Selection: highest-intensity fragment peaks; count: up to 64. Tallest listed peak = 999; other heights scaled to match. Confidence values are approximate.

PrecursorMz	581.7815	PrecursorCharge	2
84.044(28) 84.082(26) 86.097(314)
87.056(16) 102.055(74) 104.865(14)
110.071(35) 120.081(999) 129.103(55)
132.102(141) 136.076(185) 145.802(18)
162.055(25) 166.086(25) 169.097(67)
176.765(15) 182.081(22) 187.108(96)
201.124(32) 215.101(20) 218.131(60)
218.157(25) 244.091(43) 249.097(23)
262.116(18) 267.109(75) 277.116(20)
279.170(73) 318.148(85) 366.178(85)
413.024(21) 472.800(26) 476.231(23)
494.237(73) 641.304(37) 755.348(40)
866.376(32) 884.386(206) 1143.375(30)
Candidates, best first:
  EHVQFNEFL | 0.99
Formula: C54H75N13O16
Theoretical neutral mass: 1161.5455 Da
Precursor mass error: +2.6 ppm
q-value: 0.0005
Protein match: Ubiquitin carboxyl-terminal hydrolase 30 (USP30, Q70CQ3)
Organism: Homo sapiens
Precursor neutral mass: 1161.548 Da
Order not shown by the fragments: E1-H2
Peak assignments: 132.102 y1 | 279.170 y2 | 267.109 b2 | 366.178 b3 | 494.237 b4 | 641.304 b5 | 755.348 b6 | 884.386 b7 | 249.097 b2-18 | 866.376 b7-18 | 102.055 a1 | 244.091 int(NE) | 277.116 int(EF) | 84.044 imm E-18 | 86.097 imm L/I | 87.056 imm N | 110.071 imm H | 120.081 imm F

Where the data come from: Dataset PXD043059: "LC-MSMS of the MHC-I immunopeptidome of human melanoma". This one is from Homo sapiens. Conditions of this sample: extract: MHC class I immunoprecipitated peptides. Note that the peptides were measured with no protease digestion. Mass spectrometer used: orbitrap.